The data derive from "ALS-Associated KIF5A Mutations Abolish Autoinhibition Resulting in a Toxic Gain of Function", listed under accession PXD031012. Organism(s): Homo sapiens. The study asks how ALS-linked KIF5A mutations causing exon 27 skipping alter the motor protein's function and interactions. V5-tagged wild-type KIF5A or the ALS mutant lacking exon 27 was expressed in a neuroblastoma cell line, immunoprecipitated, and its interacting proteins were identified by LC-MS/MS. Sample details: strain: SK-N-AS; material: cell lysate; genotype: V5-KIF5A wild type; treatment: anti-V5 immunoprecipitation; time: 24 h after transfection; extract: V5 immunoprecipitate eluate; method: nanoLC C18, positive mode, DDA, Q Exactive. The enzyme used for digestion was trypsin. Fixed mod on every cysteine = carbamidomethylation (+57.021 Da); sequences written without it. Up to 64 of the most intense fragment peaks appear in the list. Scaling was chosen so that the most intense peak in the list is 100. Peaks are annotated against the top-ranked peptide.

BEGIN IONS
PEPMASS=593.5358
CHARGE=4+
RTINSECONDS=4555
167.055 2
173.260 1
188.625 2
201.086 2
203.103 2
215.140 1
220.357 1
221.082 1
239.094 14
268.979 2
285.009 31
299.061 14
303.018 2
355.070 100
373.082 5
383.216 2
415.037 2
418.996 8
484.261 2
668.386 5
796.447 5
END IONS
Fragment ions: 383.216: y3+, 484.261: y4+, 668.386: y6+, 796.447: y7+, 203.103: a2+
Candidates, best first:
1. TELEETTAEAEEEIQALTAHR [0.60]
2. something unlisted [0.40]